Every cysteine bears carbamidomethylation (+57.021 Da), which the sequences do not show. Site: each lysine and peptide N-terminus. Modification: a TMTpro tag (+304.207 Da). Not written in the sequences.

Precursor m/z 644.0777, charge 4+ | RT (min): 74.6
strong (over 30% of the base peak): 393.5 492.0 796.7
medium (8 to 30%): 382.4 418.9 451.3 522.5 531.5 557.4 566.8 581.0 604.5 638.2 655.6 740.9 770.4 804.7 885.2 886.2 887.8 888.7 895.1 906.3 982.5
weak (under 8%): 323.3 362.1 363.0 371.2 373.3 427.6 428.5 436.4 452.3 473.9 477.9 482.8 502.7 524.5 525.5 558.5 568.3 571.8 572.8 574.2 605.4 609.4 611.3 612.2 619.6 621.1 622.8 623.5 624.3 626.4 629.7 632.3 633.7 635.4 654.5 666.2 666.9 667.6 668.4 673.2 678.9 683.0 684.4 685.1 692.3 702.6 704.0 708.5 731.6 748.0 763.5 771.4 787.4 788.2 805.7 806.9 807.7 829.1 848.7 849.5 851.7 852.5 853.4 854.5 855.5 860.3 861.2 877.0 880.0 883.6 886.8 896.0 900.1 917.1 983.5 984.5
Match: HDPSLQPWSASYDPGSAK plus a sodium ion in place of a proton (+21.982 Da), site not determined, probability 0.90
Observed mass: 2572.282 Da
Annotation:
mz,ion
382.4,y5++
451.3,y1
452.3,y1 isotope
492.0,b6++
522.5,y2
557.4,b2
558.5,b2 isotope
609.4,y3
763.5,y5
796.7,y12++
854.5,b5
855.5,b5 isotope
906.3,b13++
982.5,b6
983.5,b6 isotope

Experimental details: The sample was sourced from Mus musculus. Recorded for this sample: material: liver; mixed channels: liver from 8 mouse strains (129S1/SvImJ, A/J, C57BL/6J, CAST/EiJ, NOD/ShiLtJ, NZO/HlLtJ, PWK/PhJ, WSB/EiJ). Proteins were subjected to digestion with trypsin. Tandem mass spectra were obtained on Orbitrap Eclipse by means of CID fragmentation. MS2 resolution: low (0.5 m/z tolerance).